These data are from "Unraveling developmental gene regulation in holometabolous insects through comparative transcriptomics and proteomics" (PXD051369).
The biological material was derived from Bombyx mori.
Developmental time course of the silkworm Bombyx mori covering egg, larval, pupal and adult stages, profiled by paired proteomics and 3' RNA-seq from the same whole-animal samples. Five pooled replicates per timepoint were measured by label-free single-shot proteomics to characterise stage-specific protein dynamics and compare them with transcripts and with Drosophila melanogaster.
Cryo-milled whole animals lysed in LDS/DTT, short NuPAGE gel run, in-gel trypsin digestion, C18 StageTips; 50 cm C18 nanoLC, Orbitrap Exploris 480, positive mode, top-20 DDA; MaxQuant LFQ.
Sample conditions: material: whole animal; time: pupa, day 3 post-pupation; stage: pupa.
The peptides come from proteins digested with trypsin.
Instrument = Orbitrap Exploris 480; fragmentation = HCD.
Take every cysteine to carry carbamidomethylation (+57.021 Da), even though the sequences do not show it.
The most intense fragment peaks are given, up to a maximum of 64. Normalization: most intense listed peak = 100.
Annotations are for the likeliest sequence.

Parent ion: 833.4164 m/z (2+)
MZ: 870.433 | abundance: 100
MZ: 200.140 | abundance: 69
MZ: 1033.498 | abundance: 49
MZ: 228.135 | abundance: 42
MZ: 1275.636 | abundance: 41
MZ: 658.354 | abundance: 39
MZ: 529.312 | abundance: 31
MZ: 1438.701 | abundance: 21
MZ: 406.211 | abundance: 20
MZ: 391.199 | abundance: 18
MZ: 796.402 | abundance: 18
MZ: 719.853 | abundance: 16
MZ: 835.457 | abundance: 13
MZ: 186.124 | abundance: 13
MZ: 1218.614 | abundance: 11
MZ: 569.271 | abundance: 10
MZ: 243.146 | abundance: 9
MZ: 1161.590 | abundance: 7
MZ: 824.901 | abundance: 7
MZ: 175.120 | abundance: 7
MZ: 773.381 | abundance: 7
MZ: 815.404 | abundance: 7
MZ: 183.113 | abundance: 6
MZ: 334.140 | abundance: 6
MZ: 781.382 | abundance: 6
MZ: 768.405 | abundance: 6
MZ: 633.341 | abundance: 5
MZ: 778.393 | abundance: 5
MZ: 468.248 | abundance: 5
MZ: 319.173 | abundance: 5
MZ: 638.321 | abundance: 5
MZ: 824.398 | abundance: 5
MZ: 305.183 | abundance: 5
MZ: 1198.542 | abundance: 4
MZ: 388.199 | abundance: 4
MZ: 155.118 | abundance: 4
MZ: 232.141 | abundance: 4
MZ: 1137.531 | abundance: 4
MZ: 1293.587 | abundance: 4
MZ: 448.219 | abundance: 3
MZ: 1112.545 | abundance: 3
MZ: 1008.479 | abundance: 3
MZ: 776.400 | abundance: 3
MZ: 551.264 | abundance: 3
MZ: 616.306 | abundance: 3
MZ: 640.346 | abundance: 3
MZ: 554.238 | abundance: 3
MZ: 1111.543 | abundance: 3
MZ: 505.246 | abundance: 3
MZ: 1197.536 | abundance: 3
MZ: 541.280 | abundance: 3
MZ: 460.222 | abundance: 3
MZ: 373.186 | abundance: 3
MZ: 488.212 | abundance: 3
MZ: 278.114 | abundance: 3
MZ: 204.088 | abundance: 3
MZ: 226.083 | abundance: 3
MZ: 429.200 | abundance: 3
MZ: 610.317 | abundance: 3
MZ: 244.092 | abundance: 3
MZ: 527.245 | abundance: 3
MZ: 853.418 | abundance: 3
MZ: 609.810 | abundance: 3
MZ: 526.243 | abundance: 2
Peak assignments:
175.120,y1 +R
232.141,y2 +G
319.173,y3 +S
529.312,y5 +PL
658.354,y6 +E
773.381,y7 +D
870.433,y8 +P
1033.498,y9 +Y
1161.590,y10 +K
1218.614,y11 +G
609.810,y11 2+
1275.636,y12 +G
638.321,y12 2+
1438.701,y13 +Y
719.853,y13 2+
776.400,y14 2+ +L
228.135,b2 +NL
391.199,b3 +Y
448.219,b4 +G
505.246,b5 +G
633.341,b6 +K
796.402,b7 +Y
1008.479,b9 +PD
1137.531,b10 +E
569.271,b10 2+
640.346,y6-H2O
373.186,b3-H2O
488.212,b5-NH3
616.306,b6-NH3
778.393,b7-H2O
200.140,a2
768.405,a7
824.901,precursor-NH3 2+
186.124,int GK
243.146,int GGK
278.114,int YGG
406.211,int YGGK
610.317,y11 2+ isotope
Peptide call: NLYGGKYPDEPLSGR
ID confidence: 99%
PTMs: none
Calculated monoisotopic mass: 1664.8158 Da
Precursor error: +1.4 ppm
Share of listed intensity explained: 85%
Backbone bonds with an ion: 13 of 14
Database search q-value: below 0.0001
From protein: alpha-glucosidase (BmMal1, H9J0L9)
Position in protein: 236-250
Organism: Bombyx mori
Precursor neutral mass: 1664.818 Da